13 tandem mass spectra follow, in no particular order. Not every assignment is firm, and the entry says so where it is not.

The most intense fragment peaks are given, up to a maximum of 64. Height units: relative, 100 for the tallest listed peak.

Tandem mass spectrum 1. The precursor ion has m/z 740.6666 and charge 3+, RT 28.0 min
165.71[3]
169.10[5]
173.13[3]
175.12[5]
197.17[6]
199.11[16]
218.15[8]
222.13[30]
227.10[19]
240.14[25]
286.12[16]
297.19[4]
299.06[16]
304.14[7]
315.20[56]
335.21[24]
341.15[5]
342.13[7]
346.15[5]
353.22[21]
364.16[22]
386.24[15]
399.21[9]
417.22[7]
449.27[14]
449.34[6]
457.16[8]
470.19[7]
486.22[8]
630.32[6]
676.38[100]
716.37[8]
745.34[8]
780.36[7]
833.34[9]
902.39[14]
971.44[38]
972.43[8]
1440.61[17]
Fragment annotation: int(AP) at 169.10, int(PE-CO) at 199.11, y2 at 218.15, int(PE) at 227.10, b2-CH4SO at 240.14, b2-H2O at 286.12, y3-H2O at 297.19, b2 at 304.14, y3 at 315.20, int(PEGG) at 341.15, int(PED) at 342.13, b3-CH4SO at 353.22, y7-H2O^2 at 364.16, y4 at 386.24, b3-H2O at 399.21, b3 at 417.22, int(PEDD) at 457.16, int(PEGGE) at 470.19, y9^2 at 486.22, y6 at 630.32, y7 at 745.34, y17^2 at 902.39, y9 at 971.44, y14 at 1440.61
Assignment: (+27.99)-M(+15.99)KLPEHPEGGEPEDDEAPAK
Certainty: 25%
Competing matches: M(+15.99)K(+27.99)LPEHPEGGEPEDDEAPAK 10%; something unlisted 65%
Observed mass: 2218.978 Da

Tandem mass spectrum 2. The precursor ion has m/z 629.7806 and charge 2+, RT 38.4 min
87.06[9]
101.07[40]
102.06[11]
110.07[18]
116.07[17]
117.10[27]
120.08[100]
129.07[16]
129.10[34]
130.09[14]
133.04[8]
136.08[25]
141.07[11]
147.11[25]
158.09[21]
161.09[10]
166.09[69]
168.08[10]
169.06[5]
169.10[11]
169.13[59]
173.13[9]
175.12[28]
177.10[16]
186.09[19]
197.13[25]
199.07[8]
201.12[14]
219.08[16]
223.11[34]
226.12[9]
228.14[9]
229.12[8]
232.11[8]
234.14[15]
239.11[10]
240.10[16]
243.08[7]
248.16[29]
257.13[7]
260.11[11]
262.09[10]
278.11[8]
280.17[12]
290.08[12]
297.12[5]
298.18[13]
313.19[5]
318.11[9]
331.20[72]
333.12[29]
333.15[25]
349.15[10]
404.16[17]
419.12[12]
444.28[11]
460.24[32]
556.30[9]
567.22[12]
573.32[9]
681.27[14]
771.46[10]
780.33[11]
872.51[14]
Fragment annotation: a1 at 87.06, immonium Q at 101.07, immonium F at 120.08, immonium Y at 136.08, a2 at 158.09, y1 at 166.09, b2-H2O at 168.08, b2-NH3 at 169.06, b2 at 186.09, y2 at 223.11, b3 at 333.12, y3-H2O at 333.15, int(AYN) at 349.15, b4 at 404.16, b5 at 567.22, b6 at 681.27, b7 at 780.33
Assignment: NAM(+15.99)AYNVQQGF
Certainty: 99%
Precursor error: +1.4 ppm
Matched intensity: 38%
Bond coverage: 8 of 10
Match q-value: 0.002
Observed mass: 1257.547 Da

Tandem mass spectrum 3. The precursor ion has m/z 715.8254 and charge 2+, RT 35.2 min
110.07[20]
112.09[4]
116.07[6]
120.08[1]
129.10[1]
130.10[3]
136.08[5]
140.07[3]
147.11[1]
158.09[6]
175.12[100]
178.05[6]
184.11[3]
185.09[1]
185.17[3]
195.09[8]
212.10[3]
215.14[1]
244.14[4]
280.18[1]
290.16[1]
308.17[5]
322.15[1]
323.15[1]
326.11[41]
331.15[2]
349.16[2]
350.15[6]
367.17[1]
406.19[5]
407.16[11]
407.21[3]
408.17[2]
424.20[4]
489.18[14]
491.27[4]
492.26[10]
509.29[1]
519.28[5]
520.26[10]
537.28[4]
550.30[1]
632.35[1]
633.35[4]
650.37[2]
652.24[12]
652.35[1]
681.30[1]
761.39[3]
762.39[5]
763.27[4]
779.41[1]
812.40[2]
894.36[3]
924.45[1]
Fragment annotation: immonium H at 110.07, immonium R-NH3 at 112.09, immonium Y at 136.08, y1-NH3 at 158.09, y1 at 175.12, int(HG) at 195.09, b2-H2O at 212.10, int(HGI) at 308.17, y2 at 326.11, b3-H2O at 349.16, b3-NH3 at 350.15, b3 at 367.17, b4-H2O at 406.19, b4 at 424.20, y3 at 489.18, b5-NH3 at 520.26, b5 at 537.28, b6-H2O at 632.35, b6 at 650.37, y4 at 652.24, b7-H2O at 761.39, b7-NH3 at 762.39, b7 at 779.41
Assignment: QTHGILEYYC(+47.98)R
Certainty: 90%
Precursor error: +4.6 ppm
Matched intensity: 73%
Bond coverage: 8 of 10
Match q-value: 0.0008
Observed mass: 1429.636 Da

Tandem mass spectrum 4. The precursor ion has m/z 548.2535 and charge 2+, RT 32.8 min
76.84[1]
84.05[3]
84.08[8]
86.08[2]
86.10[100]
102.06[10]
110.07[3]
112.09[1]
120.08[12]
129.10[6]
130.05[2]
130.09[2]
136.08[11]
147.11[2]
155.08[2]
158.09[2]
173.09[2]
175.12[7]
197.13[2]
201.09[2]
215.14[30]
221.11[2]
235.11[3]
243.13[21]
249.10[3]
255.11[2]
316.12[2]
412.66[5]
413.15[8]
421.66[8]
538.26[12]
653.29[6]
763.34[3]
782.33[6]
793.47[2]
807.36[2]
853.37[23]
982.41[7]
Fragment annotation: immonium E-H2O at 84.05, immonium L/I at 86.10, immonium E at 102.06, immonium R-NH3 at 112.09, immonium F at 120.08, y1-NH3 at 158.09, int(EA-CO) at 173.09, y1 at 175.12, int(EA) at 201.09, a2 at 215.14, b2 at 243.13, int(AED) at 316.12, y4 at 538.26, y5 at 653.29, y6 at 782.33, y7 at 853.37, y8 at 982.41
Assignment: IEAEDFTS(+27.99)R
Certainty: 65%
Competing matches: IEAEDFT(+27.99)SR 25%
Observed mass: 1094.492 Da

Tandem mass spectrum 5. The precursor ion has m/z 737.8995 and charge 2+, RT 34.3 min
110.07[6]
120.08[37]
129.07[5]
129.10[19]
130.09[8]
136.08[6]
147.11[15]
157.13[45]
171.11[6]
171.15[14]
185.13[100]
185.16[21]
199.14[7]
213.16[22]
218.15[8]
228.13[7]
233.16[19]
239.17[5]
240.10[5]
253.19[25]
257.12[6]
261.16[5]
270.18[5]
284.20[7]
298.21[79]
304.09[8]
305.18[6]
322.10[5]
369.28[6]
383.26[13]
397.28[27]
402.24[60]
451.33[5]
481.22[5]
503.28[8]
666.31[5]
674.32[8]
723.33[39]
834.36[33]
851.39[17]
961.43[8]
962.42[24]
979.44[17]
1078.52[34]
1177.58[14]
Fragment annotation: y1-H2O at 129.10, y1-NH3 at 130.09, y1 at 147.11, a2 at 157.13, int(VV-CO) at 171.15, b2 at 185.13, int(IV-CO) at 185.16, int(VV) at 199.14, int(IV) at 213.16, y2 at 218.15, int(VQ) at 228.13, int(QQ) at 257.12, b3 at 298.21, int(GM(+31.99)T-H2O) at 304.09, y3 at 305.18, int(GM(+31.99)T) at 322.10, a4 at 369.28, b4 at 397.28, y4 at 402.24, y9-H2O^2 at 481.22, y5 at 503.28, y6 at 666.31, y7 at 723.33, y8-NH3 at 834.36, y8 at 851.39, y9-H2O at 961.43, y9-NH3 at 962.42, y9 at 979.44, y10 at 1078.52, y11 at 1177.58
Assignment: ALIVVQQGM(+31.99)TPSAK
Certainty: 90%
Precursor error: -1.1 ppm
Matched intensity: 81%
Bond coverage: 12 of 13
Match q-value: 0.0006
Observed mass: 1473.784 Da

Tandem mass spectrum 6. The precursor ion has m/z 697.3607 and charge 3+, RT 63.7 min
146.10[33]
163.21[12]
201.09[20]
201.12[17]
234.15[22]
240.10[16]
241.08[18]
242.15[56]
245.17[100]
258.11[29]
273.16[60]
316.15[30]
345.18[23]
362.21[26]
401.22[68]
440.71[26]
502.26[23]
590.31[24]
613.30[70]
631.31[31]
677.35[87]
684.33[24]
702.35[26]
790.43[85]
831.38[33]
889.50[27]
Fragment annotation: int(EA) at 201.09, int(IS) at 201.12, y2 at 234.15, int(QE-H2O) at 240.10, int(LQ) at 242.15, a2 at 245.17, int(QE) at 258.11, b2 at 273.16, int(ISD) at 316.15, y3-NH3 at 345.18, y3 at 362.21, b3 at 401.22, b4 at 502.26, y5 at 590.31, b5-H2O at 613.30, b5 at 631.31, y6 at 677.35, b6-H2O at 684.33, b6 at 702.35, y7 at 790.43, b7 at 831.38, y8 at 889.50
Assignment: (+26.02)-VFQTEAELQEVISDLQSK
Certainty: 90%
Precursor error: +1.1 ppm
Matched intensity: 91%
Bond coverage: 12 of 17
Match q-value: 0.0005
Observed mass: 2089.060 Da

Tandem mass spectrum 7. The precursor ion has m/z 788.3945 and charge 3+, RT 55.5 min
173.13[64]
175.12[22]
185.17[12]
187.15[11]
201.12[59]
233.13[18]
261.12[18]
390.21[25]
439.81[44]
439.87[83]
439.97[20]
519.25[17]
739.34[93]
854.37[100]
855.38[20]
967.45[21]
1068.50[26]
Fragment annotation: a2 at 173.13, y1 at 175.12, b2 at 201.12, int(PY-CO) at 233.13, int(PY) at 261.12, y4 at 390.21, y5 at 519.25, y7 at 739.34, y8 at 854.37, y9 at 967.45, y10 at 1068.50
Assignment: SLLGPYLVFM(+15.99)ASTIN(+0.98)GYEGTGR
Certainty: 85%
Competing matches: something unlisted 15%
Precursor error: +4.3 ppm
Matched intensity: 71%
Bond coverage: 8 of 21
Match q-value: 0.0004
Observed mass: 2362.162 Da

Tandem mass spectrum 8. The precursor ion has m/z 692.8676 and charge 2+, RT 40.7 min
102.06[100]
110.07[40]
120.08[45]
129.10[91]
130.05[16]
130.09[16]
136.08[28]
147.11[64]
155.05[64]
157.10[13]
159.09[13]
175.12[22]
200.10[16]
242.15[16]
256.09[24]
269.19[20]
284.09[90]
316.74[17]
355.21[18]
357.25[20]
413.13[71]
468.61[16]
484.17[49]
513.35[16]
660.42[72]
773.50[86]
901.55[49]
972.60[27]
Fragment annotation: immonium E at 102.06, immonium F at 120.08, y1-H2O at 129.10, y1-NH3 at 130.09, y1 at 147.11, b2 at 155.05, int(AQ) at 200.10, int(QI) at 242.15, a3 at 256.09, b3 at 284.09, y3 at 357.25, b4 at 413.13, b5 at 484.17, y4 at 513.35, y5 at 660.42, y6 at 773.50, y7 at 901.55, y8 at 972.60
Assignment: GN(-17.03)EEAQIFRPLK
Certainty: 75%
Competing matches: something unlisted 25%
Observed mass: 1383.721 Da

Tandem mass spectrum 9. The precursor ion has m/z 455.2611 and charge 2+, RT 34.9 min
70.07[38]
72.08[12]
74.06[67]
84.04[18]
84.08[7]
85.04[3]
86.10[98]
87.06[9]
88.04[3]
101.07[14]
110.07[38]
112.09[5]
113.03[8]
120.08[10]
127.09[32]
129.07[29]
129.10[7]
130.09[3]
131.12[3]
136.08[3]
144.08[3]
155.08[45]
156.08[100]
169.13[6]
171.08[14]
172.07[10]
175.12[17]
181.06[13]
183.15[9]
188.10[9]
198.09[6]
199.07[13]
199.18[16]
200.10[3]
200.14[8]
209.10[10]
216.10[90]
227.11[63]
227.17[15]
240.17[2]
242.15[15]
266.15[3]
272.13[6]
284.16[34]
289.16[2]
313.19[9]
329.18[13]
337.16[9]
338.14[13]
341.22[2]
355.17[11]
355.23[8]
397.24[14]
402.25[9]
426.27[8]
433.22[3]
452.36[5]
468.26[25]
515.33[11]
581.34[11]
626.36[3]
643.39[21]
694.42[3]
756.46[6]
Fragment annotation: a1 at 74.06, immonium Q-NH3 at 84.04, immonium L/I at 86.10, immonium N at 87.06, immonium Q at 101.07, immonium H at 110.07, y1 at 156.08, a2 at 188.10, b2-H2O at 198.09, b2-NH3 at 199.07, int(LL-CO) at 199.18, int(QA) at 200.10, y2-H2O at 209.10, b2 at 216.10, y2 at 227.11, int(LL) at 227.17, int(LQ) at 242.15, int(LQA) at 313.19, b3 at 329.18, y3-H2O at 337.16, y3-NH3 at 338.14, int(NLL) at 341.22, y3 at 355.17, int(LLQ) at 355.23, int(LLQA) at 426.27, y4 at 468.26, y5 at 581.34, y6 at 694.42
Assignment: TNLLLQAH
Certainty: 99%
Precursor error: -0.3 ppm
Matched intensity: 63%
Bond coverage: 6 of 7
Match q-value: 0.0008
Observed mass: 908.508 Da

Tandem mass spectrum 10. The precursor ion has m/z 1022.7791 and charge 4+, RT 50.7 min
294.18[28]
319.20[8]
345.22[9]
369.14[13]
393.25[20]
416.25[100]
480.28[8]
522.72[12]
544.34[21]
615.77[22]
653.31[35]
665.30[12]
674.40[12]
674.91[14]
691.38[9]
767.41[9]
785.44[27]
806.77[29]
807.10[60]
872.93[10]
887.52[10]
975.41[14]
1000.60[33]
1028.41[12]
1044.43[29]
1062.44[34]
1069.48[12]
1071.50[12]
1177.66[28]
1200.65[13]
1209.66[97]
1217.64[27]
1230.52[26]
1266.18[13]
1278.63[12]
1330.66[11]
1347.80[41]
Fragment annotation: no assignments
Assignment: unknown
Observed mass: 4087.087 Da

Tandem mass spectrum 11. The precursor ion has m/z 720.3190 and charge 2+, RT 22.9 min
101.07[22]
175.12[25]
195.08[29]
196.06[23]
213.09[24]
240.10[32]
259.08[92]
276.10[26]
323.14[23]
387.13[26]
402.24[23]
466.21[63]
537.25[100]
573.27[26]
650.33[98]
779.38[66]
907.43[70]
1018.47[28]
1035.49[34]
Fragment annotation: immonium Q at 101.07, y1 at 175.12, b2-CH4SO at 213.09, b2-H2O at 259.08, int(M(+15.99)Q) at 276.10, b3-H2O at 387.13, y3 at 466.21, y4 at 537.25, y9-H2O^2 at 573.27, y5 at 650.33, y6 at 779.38, y7 at 907.43, y8-NH3 at 1018.47, y8 at 1035.49
Assignment: EM(+15.99)QQQELAQM(+31.99)R
Certainty: 85%
Competing matches: something unlisted 15%
Precursor error: +3.7 ppm
Matched intensity: 84%
Bond coverage: 7 of 10
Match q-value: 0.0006
Observed mass: 1438.623 Da

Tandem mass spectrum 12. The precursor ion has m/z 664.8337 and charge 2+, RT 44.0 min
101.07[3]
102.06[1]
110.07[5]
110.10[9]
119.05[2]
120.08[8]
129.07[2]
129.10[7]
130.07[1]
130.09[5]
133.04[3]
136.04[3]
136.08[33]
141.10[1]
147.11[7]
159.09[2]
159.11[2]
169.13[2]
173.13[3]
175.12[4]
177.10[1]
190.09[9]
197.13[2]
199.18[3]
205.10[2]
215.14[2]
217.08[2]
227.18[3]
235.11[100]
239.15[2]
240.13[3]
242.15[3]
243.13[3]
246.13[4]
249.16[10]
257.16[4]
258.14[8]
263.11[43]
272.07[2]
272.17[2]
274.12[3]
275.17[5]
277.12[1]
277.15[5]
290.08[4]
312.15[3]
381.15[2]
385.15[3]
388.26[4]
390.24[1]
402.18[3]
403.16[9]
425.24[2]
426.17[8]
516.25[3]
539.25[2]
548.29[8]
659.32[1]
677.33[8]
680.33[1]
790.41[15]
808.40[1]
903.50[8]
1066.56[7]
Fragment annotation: immonium Q at 101.07, immonium E at 102.06, y1-H2O at 129.10, y1-NH3 at 130.09, immonium C(cam) at 133.04, a1 at 136.04, immonium Y at 136.08, y1 at 147.11, int(LL-CO) at 199.18, int(LE-CO) at 215.14, int(LL) at 227.18, a2 at 235.11, int(LQ) at 242.15, int(LE) at 243.13, int(C(+57.02)L-CO) at 246.13, int(YL-CO) at 249.16, y2-H2O at 257.16, y2-NH3 at 258.14, b2 at 263.11, int(EC(+57.02)-H2O) at 272.07, int(C(+57.02)L) at 274.12, y2 at 275.17, int(YL) at 277.15, int(EC(+57.02)) at 290.08, int(LEC(+57.02)-H2O) at 385.15, y3 at 388.26, int(YLL) at 390.24, int(C(+57.02)LQ) at 402.18, int(LEC(+57.02)) at 403.16, b3 at 426.17, int(LLEC(+57.02)) at 516.25, b4 at 539.25, y4 at 548.29, y5-H2O at 659.32, y5 at 677.33, y6 at 790.41, y7 at 903.50, y8 at 1066.56
Assignment: M(+31.99)VYLLEC(+57.02)LQK
Certainty: 85%
Competing matches: something unlisted 15%
Precursor error: +0.9 ppm
Matched intensity: 82%
Bond coverage: 8 of 9
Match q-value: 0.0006
Observed mass: 1327.653 Da

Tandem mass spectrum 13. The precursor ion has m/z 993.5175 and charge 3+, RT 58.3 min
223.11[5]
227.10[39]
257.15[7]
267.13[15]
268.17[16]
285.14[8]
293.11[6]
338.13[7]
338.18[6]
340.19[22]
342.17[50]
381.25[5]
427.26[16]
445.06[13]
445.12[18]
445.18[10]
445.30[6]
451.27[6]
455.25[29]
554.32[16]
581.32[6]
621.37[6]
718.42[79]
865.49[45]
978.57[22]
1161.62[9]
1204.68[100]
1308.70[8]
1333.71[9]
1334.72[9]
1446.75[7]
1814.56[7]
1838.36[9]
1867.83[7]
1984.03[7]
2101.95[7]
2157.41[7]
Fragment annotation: int(EP) at 227.10, a2 at 257.15, b2-H2O at 267.13, int(PGL) at 268.17, b2 at 285.14, int(YE) at 293.11, int(SSY) at 338.13, y2 at 338.18, int(PEL) at 340.19, b3 at 342.17, int(PGLI) at 381.25, a4 at 427.26, y3 at 451.27, b4 at 455.25, b5 at 554.32, b10^2 at 581.32, y5 at 621.37, y6 at 718.42, y7 at 865.49, y8 at 978.57, b10 at 1161.62, y10 at 1204.68, b11 at 1308.70, y11 at 1333.71, y11 13C at 1334.72
Assignment: (+42.01)-LEGLVLTHQQFSSYEPELFPGLIYR
Certainty: 85%
Competing matches: something unlisted 15%
Precursor error: +2.7 ppm
Matched intensity: 84%
Bond coverage: 14 of 24
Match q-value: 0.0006
Observed mass: 2977.531 Da

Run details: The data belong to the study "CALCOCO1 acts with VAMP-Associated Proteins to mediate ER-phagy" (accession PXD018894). The biological source of the sample is Homo sapiens. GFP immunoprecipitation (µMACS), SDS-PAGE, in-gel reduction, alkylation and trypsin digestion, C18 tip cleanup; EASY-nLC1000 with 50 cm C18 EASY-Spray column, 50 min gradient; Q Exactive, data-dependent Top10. The sample: strain: Flp-In T-REx HEK293; material: cell lysate; genotype: stable expression of EGFP-CALCOCO1; treatment: bait: EGFP-CALCOCO1; extract: GFP immunoprecipitate. Protease for the digest: trypsin. The instrument was Q Exactive, and the fragmentation method was HCD.